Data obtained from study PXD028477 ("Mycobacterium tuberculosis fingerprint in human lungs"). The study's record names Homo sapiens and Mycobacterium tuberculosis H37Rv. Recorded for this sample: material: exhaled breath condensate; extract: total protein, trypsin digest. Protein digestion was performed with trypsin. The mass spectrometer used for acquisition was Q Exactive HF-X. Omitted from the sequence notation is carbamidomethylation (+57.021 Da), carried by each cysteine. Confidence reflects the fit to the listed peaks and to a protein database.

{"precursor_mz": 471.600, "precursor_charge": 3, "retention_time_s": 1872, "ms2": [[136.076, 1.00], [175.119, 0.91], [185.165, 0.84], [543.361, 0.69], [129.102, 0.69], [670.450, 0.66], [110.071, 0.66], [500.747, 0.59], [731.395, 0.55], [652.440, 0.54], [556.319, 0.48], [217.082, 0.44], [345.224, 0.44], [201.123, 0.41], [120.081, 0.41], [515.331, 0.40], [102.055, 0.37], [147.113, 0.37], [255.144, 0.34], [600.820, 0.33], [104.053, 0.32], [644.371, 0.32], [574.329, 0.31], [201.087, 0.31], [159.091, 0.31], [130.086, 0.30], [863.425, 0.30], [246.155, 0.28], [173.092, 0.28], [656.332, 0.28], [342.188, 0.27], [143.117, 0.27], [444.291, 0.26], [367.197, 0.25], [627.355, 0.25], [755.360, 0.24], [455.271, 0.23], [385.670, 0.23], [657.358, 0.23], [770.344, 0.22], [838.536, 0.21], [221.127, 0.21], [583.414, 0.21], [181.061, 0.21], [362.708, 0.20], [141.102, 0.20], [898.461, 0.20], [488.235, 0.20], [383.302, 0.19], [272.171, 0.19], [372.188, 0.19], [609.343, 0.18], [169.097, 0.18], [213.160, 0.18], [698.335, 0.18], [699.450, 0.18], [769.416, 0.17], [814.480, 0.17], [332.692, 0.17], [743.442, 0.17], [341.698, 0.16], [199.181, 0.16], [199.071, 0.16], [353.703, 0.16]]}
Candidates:
- VIDRDGIEAVVAR 99%
PTMs: none
Elemental formula: C60H105N19O20
Theoretical neutral mass: 1411.7783 Da
Share of listed intensity explained: 27%
Bond coverage: 10 of 12
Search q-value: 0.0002
Taxon: Mycobacterium tuberculosis
Precursor neutral mass: 1411.778 Da
Peak identities: y1 = 175.119 | a2 = 185.165 | y3 = 345.224 | y5 = 515.331 | imm. E = 102.055 | y11^2 = 600.820 | y6 = 644.371 | y2 = 246.155 | b6 = 656.332 | y4 = 444.291 | y6-17 = 627.355 | y12^2 = 657.358 | b8 = 898.461 | b2 = 213.160 | b7 = 769.416 | y8 = 814.480